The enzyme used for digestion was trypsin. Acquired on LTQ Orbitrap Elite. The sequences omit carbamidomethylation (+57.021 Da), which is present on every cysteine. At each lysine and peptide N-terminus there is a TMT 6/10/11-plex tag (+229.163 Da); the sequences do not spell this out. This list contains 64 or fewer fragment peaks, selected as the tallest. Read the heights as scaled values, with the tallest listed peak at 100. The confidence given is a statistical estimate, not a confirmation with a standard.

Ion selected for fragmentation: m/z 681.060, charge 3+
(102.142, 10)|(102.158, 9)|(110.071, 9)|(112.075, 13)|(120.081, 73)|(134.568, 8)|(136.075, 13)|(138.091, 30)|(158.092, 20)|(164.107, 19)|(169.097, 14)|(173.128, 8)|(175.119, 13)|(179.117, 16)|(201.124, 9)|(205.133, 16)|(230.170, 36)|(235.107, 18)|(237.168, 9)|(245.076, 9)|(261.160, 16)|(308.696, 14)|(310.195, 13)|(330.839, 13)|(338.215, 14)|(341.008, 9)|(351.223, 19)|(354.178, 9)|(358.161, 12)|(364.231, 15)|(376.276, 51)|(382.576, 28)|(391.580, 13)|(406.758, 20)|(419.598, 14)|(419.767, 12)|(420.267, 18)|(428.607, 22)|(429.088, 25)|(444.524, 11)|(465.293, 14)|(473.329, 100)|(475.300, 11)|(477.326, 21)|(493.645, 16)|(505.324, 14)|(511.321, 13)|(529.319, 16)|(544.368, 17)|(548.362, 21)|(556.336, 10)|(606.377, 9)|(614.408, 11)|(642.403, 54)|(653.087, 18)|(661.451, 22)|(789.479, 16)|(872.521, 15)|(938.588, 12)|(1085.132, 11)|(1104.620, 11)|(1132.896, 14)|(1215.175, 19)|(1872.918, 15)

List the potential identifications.
1. ADLIFTVDFEIATK, probability 0.99

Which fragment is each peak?
ion	m/z
imm. F	120.081
whole tag	230.170
y(1)	376.276
y(2)	477.326
b(3)	529.319
y(3)	548.362
a(4)	614.408
b(4)	642.403
y(4)	661.451
b(5)	789.479
b(6)-H2O	872.521
b(8)	1104.620

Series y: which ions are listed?
y1, y2, y3 and y4.

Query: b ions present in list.
b3, b4, b5 and b8.

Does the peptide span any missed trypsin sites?
No.

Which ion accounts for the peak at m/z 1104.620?
The ion b(8) accounts for m/z 1104.620: the first 8 residues (ADLIFTVD), charge 1+.